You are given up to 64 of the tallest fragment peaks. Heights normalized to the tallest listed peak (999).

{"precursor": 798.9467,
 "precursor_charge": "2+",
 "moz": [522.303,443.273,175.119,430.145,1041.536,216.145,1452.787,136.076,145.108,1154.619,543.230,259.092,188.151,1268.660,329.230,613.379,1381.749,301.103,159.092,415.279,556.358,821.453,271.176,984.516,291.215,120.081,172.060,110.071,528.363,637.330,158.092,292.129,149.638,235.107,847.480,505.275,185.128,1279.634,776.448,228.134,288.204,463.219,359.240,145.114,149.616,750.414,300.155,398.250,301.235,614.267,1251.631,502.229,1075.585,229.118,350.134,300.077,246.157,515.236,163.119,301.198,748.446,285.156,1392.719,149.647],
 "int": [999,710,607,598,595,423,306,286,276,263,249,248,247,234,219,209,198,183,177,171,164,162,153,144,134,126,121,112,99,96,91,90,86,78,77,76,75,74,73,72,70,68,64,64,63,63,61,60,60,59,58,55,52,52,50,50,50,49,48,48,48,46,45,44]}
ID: (itraq4)-ALNLGYALDYALR
Est. probability: 0.99
Other contenders: none
Chemical formula: C71[13C]3H117N18[15N]O20; Mass error: -0.3 ppm; Share of listed intensity explained: 71%; Bonds covered: 12 of 12; Protein's organism: Mus musculus; Residues the ladder does not order: none
Fragment assignments:
y4 522.303
b3 443.273
y1 175.119
y9 1041.536
b1 216.145
imm Y 136.076
tag ion 145.108
y10 1154.619
a1 188.151
y11 1268.660
b2 329.230
b5 613.379
y12 1381.749
a3 415.279
b4 556.358
y7 821.453
y2-NH3 271.176
y8 984.516
a4 528.363
y5 637.330
y1-NH3 158.092
internal GYA 292.129
internal YA 235.107
b7 847.480
y4-NH3 505.275
internal AL 185.128
b6 776.448
internal LN 228.134
y2 288.204
internal YALD 463.219
y3 359.240
y6 750.414
internal ALD 300.155
a2 301.235
y11-NH3 1251.631
b9 1075.585
internal LD 229.118
internal DYA 350.134
a6 748.446
internal NLG 285.156

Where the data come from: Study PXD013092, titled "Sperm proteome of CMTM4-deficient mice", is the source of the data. Biological source: Mus musculus. The protease used was trypsin. Instrument = Q Exactive.